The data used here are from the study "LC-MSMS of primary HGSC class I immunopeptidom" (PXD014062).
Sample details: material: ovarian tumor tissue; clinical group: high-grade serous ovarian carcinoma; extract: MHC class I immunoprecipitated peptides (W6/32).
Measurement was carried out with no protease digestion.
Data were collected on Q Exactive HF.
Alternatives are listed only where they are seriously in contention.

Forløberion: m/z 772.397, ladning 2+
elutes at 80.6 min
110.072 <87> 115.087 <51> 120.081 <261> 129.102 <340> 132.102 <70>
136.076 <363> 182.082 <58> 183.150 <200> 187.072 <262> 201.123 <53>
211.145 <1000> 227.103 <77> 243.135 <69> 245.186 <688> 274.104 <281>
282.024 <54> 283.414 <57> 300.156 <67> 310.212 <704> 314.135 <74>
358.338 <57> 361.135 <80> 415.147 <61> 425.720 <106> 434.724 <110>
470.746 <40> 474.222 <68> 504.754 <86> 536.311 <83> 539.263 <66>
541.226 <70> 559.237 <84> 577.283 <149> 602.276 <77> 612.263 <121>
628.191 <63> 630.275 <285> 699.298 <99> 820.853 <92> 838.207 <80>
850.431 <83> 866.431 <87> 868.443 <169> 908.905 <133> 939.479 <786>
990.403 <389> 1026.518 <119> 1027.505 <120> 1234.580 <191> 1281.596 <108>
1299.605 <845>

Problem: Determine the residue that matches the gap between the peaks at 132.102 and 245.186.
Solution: Observed difference: 113.084. Matching residue: leucine or isoleucine (L/I). Residue mass: 113.084.

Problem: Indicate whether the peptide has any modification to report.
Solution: None to report.

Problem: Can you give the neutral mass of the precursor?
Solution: M = (m/z − 1.00728) × 2 = 1542.779 Da.

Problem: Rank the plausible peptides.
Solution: {"PLVPESSSAASSGELL": "99%"}

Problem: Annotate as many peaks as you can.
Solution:
m/z 132.102: y1 +L
m/z 245.186: y2 +L
m/z 1234.580: y13
m/z 211.145: b2 +PL
m/z 310.212: b3 +V
m/z 536.311: b5 +PE
m/z 868.443: b9
m/z 939.479: b10 +A
m/z 1026.518: b11 +S
m/z 1299.605: b14 +SGE
m/z 850.431: b9-H2O
m/z 1281.596: b14-H2O
m/z 183.150: a2
m/z 187.072: internal GE
m/z 227.103: internal PE
m/z 243.135: internal EL
m/z 274.104: internal SGE
m/z 300.156: internal GEL
m/z 314.135: internal PES
m/z 361.135: internal SSGE
m/z 559.237: internal PESSSA